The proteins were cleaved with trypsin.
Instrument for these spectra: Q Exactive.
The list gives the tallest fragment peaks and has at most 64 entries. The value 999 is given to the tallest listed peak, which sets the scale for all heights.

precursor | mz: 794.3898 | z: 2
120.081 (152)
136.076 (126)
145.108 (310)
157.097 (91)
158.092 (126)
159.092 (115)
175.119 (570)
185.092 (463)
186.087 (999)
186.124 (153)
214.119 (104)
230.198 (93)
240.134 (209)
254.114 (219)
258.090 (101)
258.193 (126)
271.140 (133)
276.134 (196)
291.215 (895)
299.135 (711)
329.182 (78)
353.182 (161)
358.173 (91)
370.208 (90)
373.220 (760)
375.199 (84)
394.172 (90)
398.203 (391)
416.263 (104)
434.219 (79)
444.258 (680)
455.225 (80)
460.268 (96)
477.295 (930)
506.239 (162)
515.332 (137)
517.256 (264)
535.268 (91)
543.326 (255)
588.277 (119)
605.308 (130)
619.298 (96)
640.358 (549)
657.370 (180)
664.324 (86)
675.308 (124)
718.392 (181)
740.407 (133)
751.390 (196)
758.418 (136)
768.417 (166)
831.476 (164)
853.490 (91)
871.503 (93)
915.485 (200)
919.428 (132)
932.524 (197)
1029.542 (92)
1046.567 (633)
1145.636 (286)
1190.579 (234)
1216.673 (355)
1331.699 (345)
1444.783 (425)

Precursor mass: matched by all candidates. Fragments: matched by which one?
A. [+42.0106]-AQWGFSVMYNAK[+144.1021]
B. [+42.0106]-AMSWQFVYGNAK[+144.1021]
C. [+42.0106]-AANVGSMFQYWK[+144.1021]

C, [+42.0106]-AANVGSMFQYWK[+144.1021]. b and y ions matched to peaks: 1 for A, 1 for B and 10 for C.

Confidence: confident
Marked peaks: imm. F 120.081 | imm. Y 136.076 | cleaved tag 145.108 | a2 157.097 | imm. W 159.092 | b2 185.092 | a3 271.140 | y1 291.215 | b3 299.135 | internal NVGS 358.173 | a4 370.208 | b4 398.203 | b5 455.225 | y2-NH3 460.268 | y2 477.295 | y3 640.358 | y4-NH3 751.390 | y4 768.417 | y5 915.485 | y8 1190.579